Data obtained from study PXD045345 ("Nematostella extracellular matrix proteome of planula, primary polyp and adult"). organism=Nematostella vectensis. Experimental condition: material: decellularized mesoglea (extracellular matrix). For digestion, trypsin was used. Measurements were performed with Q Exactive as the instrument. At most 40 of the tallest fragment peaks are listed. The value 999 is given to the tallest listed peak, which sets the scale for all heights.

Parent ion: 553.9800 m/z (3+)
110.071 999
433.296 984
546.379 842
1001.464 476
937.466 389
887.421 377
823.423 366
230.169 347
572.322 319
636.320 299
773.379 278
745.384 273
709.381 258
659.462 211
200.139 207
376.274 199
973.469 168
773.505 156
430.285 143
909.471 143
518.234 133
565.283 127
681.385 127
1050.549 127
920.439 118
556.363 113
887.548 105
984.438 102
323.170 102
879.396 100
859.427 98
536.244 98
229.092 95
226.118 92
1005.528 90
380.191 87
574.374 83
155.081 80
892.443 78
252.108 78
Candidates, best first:
* [+229.1629]-SM[+15.9949]TAHNNLLGK[+229.1629] | 99%
Matched intensity: 81%
Bond coverage: 8 of 10
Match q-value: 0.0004
Species: Nematostella vectensis
Neutral mass: 1658.918 Da
Ion assignments: 110.071 [imm(H)], 229.092 [int(NN)], 230.169 [tag ion], 252.108 [int(HN)], 376.274 [y1], 433.296 [y2], 546.379 [y3], 565.283 [b3], 572.322 [b4-CH4SO], 636.320 [b4], 659.462 [y4], 709.381 [b5-CH4SO], 745.384 [a5], 773.379 [b5], 773.505 [y5], 823.423 [b6-CH4SO], 859.427 [a6], 887.421 [b6], 887.548 [y6], 937.466 [b7-CH4SO], 973.469 [a7], 984.438 [b7-NH3], 1001.464 [b7], 1050.549 [b8-CH4SO]